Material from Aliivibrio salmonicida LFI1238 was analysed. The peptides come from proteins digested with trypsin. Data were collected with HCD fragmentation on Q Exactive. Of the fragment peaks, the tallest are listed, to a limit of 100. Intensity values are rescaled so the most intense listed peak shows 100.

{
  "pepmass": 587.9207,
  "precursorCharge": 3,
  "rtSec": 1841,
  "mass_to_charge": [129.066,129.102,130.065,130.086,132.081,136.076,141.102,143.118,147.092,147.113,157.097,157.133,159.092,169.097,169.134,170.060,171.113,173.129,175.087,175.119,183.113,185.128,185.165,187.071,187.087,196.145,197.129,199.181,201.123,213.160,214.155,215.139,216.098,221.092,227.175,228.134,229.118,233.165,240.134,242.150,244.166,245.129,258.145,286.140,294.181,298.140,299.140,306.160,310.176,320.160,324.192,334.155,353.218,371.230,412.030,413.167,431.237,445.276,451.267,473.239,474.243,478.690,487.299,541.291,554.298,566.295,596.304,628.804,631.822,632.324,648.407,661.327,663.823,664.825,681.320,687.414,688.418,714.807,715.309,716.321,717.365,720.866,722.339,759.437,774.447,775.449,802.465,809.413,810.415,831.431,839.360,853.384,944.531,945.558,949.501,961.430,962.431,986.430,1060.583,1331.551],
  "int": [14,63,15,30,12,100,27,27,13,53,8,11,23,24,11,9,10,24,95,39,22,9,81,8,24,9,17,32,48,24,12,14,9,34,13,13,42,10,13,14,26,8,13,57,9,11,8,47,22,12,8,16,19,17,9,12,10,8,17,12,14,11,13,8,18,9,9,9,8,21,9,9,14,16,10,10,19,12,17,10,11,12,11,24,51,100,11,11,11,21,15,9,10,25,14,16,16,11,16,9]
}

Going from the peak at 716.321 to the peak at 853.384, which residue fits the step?
Subtraction gives 137.063, which matches the residue mass of histidine (H) (137.059).

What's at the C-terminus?
K, that is, lysine.

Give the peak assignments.
y1 (147.113), y2 (310.176), y3 (473.239), y5 (716.321), y6 (853.384), y10 (1331.551), y11^2 (714.807), b2 (334.155), y1-H2O (129.102), y1-NH3 (130.086), a2 (306.160), imm. Y (136.076), imm. W (159.092), y11^2+i (715.309)

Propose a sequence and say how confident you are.
FWPAEDYHQDYYK - 0.99
Looks chimeric with: YGVIAGEM[+15.9949]IKDDLYR (3+), giving y1 (175.119), b2 (221.092), b3 (320.160), y3 (451.267), y4 (566.295), y5 (681.320), y6 (809.413)